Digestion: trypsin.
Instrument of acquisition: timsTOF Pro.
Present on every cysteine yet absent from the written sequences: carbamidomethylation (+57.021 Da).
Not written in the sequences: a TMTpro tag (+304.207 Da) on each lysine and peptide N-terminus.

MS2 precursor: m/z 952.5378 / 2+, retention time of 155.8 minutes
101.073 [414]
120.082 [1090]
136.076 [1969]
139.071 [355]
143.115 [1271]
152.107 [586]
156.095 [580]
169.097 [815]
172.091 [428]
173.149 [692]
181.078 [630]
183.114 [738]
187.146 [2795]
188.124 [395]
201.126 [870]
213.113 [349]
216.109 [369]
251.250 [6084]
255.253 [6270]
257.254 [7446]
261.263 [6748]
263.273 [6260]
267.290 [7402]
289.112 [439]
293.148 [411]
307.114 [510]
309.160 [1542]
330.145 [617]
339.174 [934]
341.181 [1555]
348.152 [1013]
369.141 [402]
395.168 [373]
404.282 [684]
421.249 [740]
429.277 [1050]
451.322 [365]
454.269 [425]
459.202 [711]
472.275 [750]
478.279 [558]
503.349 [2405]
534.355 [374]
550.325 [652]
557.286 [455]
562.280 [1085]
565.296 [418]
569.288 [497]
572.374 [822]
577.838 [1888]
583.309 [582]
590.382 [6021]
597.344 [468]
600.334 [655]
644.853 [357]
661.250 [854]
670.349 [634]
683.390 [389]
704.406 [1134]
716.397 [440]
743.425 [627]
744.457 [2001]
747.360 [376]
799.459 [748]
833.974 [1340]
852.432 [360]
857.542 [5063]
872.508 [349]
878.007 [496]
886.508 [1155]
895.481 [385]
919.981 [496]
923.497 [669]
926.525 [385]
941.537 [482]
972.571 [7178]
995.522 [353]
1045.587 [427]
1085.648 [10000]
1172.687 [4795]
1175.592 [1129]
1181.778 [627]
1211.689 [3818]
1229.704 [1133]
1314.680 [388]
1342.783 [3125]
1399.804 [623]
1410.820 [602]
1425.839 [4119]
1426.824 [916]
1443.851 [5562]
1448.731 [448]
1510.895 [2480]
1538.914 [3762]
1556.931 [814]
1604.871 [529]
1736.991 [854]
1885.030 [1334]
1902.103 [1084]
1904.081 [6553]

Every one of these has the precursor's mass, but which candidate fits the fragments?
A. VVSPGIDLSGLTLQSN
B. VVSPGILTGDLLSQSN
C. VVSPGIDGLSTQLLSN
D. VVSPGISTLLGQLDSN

The answer is VVSPGIDLSGLTLQSN, option A.

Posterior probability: 99%
Labelled peaks:
y3-H2O: 330.15
VSPG internal: 341.18
y3: 348.15
b1: 404.28
b2: 503.35
y5: 562.28
b3-H2O: 572.37
PGIDLS internal: 583.31
b3: 590.38
b5: 744.46
b6: 857.54
b7: 972.57
b8: 1085.65
b9: 1172.69
b10-H2O: 1211.69
b10: 1229.70
y13: 1314.68
b11: 1342.78
b12-H2O: 1425.84
b12: 1443.85
b13-H2O: 1538.91
b13: 1556.93